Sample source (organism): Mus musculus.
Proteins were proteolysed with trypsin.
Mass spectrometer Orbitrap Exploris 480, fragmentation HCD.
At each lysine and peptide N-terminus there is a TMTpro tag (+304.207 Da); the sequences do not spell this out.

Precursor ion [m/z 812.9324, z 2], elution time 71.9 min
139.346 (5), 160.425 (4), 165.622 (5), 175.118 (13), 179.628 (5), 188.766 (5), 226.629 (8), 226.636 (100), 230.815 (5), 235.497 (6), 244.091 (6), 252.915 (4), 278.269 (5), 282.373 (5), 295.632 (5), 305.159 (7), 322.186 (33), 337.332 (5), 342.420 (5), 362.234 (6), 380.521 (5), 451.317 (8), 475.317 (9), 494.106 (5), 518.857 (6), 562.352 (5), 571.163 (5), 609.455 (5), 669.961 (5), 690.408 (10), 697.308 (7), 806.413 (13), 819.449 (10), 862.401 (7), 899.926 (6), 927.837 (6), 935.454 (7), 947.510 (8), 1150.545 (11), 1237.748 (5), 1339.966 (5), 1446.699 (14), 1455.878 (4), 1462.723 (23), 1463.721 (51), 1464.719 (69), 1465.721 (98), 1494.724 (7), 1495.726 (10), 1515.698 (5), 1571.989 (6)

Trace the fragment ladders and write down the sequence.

Neutral precursor mass: 1623.850 Da, from m/z 812.9324 at charge 2+.

y-ion ladder, read starting at the C-terminus, from H2O plus a proton (19.018):
y1 175.118: +156.100 = R
y2 322.186: +147.068 = F
y ion 806.413: +484.227 = an unread stretch
y ion 935.454: +129.041 = E
y ion 1150.545: +215.091 = a gap, perhaps N + T, or Q + S
What remains between the final y ion and the whole peptide (MH+)? 474.31 = a gap, perhaps A + V, or G + L/I, after taking off the terminal +304.21

Stepping through the b ions from the N-terminus, beginning from a proton (1.007):
b1 362.234: +361.227 = G with the terminal +304.21
b2 475.317: +113.083 = L/I
b3 562.352: +87.035 = S
b4 690.408: +128.056 = Q
b5 819.449: +129.041 = E
b6 947.510: +128.061 = Q

The complement of y 322.186 lies 356.17 from b 947.510: an unread stretch

From these steps alone: GLSQEQ[gap 356.17]FR. L stands for leucine or isoleucine, which have the same mass.

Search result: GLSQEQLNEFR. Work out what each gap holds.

356.17: LNE, 356.170 by calculation
The peptide's calculated mass is 1623.854 Da.

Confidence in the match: 99%
Marked peaks:
322.186 → y2
175.118 → y1
806.413 → y6
1150.545 → y9
690.408 → b4
819.449 → b5
475.317 → b2
947.510 → b6
305.159 → y2-NH3
935.454 → y7
362.234 → b1
562.352 → b3